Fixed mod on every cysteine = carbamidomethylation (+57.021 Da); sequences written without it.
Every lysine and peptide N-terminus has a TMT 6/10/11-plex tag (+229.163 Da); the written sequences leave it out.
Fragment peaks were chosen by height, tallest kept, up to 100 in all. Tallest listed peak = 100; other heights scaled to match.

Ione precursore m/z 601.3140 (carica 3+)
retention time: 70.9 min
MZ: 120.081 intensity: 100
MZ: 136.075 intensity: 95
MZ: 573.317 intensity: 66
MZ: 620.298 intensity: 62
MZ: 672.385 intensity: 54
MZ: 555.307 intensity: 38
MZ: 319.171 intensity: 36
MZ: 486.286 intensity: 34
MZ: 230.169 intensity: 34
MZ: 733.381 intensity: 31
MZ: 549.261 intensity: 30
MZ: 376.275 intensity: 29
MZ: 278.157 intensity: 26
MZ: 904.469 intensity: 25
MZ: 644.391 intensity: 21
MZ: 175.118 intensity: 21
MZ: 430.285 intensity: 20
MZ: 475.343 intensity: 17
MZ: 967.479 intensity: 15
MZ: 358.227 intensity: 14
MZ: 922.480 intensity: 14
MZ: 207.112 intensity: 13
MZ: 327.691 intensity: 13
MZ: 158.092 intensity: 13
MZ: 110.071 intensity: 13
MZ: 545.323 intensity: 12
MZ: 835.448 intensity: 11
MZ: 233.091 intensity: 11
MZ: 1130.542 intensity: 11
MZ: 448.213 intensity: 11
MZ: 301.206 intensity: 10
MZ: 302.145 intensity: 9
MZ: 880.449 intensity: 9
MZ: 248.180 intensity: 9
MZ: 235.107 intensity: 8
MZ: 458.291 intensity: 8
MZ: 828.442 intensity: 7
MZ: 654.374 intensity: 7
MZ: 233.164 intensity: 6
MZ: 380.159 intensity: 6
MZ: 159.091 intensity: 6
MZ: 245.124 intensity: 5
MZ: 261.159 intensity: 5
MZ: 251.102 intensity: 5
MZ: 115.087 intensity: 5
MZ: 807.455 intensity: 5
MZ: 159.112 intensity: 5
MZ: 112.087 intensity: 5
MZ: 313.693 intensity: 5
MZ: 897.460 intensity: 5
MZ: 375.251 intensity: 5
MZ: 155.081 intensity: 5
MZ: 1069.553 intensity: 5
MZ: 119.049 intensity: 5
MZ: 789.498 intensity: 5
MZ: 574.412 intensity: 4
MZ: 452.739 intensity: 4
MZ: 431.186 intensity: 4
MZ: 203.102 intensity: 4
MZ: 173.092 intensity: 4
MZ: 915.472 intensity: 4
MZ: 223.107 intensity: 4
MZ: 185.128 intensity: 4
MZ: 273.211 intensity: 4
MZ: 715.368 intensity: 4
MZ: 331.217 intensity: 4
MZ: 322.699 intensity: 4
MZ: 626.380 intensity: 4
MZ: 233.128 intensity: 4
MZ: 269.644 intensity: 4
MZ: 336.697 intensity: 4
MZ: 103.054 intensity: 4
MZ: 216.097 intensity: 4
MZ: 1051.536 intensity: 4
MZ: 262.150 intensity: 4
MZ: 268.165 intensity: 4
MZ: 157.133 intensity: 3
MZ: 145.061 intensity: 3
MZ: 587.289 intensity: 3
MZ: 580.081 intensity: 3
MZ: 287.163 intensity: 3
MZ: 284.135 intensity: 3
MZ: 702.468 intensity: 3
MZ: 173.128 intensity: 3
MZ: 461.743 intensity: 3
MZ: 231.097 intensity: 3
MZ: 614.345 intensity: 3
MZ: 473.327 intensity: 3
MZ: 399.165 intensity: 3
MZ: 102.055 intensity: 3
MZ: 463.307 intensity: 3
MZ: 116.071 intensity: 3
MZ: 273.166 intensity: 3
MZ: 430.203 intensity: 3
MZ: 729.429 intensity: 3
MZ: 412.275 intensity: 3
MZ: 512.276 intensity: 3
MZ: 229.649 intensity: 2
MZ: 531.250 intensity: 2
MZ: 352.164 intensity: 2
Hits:
#1 AGQSVYSFLATEGSR (very high)
PTMs: only the fixed ones; Elemental formula: C76[13C]4H125N20[15N]O26; Precursor mass error: -0.4 ppm; Intensity explained: 77%; Cleavages seen: 14 of 14; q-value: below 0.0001; Source protein: ATP-dependent RNA helicase DHX58 (Dhx58, Q99J87); Taxon: Mus musculus
Labelled peaks: imm E at 102.06 | imm R-NH3 at 112.09 | imm F at 120.08 | imm Y at 136.08 | internal GS at 145.06 | internal AT-H2O at 155.08 | internal LA-CO at 157.13 | y1-NH3 at 158.09 | internal AT at 173.09 | y1 at 175.12 | internal LA at 185.13 | internal TE-CO at 203.10 | internal SF-CO at 207.11 | y4-NH3^2+ at 216.10 | internal YS-CO at 223.11 | cleaved tag at 230.17 | internal TE at 231.10 | internal YS-H2O at 233.09 | internal FL-CO at 233.16 | internal SF at 235.11 | y2-NH3 at 245.12 | internal YS at 251.10 | internal FL at 261.16 | y2 at 262.15 | a1 at 273.21 | b1 at 301.21 | y3-NH3 at 302.15 | y3 at 319.17 | b2 at 358.23 | y4-H2O at 430.20 | y4-NH3 at 431.19 | y4 at 448.21 | a3 at 458.29 | b3 at 486.29 | y5-H2O at 531.25 | a4 at 545.32 | y5 at 549.26 | b4-H2O at 555.31 | b4 at 573.32 | y6 at 620.30 | a5 at 644.39 | b5-H2O at 654.37 | b5 at 672.39 | y7-H2O at 715.37 | y7 at 733.38 | a6 at 807.46 | b6 at 835.45 | y8 at 880.45 | b7-H2O at 904.47 | b7 at 922.48 | y9 at 967.48 | b8-H2O at 1051.54 | b8 at 1069.55 | y10 at 1130.54

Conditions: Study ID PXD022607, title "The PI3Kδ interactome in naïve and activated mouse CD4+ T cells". Taxonomy: Mus musculus. The digest was prepared with trypsin. Spectra from Q Exactive Plus, fragmentation method HCD.